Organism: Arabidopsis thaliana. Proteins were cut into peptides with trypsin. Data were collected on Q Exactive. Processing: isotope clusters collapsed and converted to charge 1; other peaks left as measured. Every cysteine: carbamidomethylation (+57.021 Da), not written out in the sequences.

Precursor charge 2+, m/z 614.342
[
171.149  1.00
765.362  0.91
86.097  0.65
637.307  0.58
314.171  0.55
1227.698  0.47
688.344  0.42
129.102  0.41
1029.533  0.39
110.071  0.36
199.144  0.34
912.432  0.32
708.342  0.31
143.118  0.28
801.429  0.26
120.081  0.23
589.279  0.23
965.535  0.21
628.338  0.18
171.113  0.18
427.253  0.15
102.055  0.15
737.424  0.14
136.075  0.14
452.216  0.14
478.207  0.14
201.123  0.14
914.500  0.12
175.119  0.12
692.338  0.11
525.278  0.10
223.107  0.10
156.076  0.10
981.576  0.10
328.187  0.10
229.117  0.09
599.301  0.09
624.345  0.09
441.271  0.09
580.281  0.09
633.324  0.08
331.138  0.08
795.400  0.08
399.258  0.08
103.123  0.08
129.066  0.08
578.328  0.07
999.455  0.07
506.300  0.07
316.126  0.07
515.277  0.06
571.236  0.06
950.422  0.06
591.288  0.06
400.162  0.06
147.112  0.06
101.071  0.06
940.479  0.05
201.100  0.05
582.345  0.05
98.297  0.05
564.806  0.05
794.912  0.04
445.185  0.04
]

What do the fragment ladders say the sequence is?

Since the precursor at m/z 614.342 has charge 2+, its neutral mass is 1226.669 Da.

y ladder (C-terminus first), start = water + proton (19.018):
y(n) 452.216: +433.198 = residues not identified by this step
y(n) 589.279: +137.063 = H
y(n) 688.344: +99.065 = V
y(n) 801.429: +113.085 = L/I
y(n) 914.500: +113.071 = L/I
y(n) 1029.533: +115.033 = D
From the last y ion up to MH+: 198.14 = a gap consistent with V + V

b series, reading in from the N-terminus, initial value a proton (1.007):
b2 199.144: +198.137 = a gap consistent with V + V
b3 314.171: +115.027 = D
b4 427.253: +113.082 = L/I

Sequence with mass gaps: <gap 198.137>DLLVH<gap 433.198>. Mass does not tell L from I, so L stands for either.

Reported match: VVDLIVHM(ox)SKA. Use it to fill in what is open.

Gap 198.137 -> VV (198.137)
Gap 433.198 -> M(ox)SKA (433.200)
Peptide mass: 1226.669 Da (calculated).

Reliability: 0.99
Matched peaks: 86.097: Imm-L/I; 110.071: Imm-H; 171.149: a2; 199.144: b2; 201.123: y2-NH3; 229.117: int(DL); 314.171: b3; 328.187: int(VDL); 399.258: a4; 427.253: b4; 441.271: int(VDLI); 452.216: y4; 515.277: y9(2+); 525.278: y5-CH4SO; 564.806: y10(2+); 582.345: precursor-CH4SO(2+); 589.279: y5; 624.345: y6-CH4SO; 688.344: y6; 737.424: y7-CH4SO; 801.429: y7; 914.500: y8; 965.535: y9-CH4SO; 1029.533: y9